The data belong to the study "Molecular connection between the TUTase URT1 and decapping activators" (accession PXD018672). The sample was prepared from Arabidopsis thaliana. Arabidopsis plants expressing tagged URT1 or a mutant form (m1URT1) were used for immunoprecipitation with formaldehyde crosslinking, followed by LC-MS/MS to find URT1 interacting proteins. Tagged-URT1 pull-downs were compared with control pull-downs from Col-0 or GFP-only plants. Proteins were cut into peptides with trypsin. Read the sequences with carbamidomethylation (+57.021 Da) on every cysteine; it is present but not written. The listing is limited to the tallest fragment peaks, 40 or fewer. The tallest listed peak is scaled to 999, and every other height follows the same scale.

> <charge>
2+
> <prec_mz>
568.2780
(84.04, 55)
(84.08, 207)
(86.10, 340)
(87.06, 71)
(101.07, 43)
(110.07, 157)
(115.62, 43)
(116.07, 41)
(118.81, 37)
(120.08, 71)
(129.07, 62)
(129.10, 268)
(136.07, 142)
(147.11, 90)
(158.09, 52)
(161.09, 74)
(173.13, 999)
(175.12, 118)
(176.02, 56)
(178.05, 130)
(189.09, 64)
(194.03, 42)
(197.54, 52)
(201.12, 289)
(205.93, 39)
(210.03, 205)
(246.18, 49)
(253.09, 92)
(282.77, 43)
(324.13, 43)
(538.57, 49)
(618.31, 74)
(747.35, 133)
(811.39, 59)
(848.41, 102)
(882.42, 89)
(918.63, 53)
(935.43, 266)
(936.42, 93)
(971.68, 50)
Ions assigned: 173.13 a2 | 86.10 imm(L/I) | 201.12 b2 | 129.10 y1-H2O | 935.43 y8 | 84.08 imm(K-NH3) | 848.41 y7 | 147.11 y1 | 618.31 y5 | 161.09 int(ST-CO) | 87.06 imm(N) | 189.09 int(ST) | 84.04 imm(E-H2O) | 246.18 y2
Sequence: SLSTEEENVK
ID confidence: 0.99
Calculated mass: 1134.5404 Da
Precursor error: +0.9 ppm
Bond coverage: 5 of 9
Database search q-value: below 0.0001
Order not shown by the fragments: S1-L2, T4-E5, E6-N8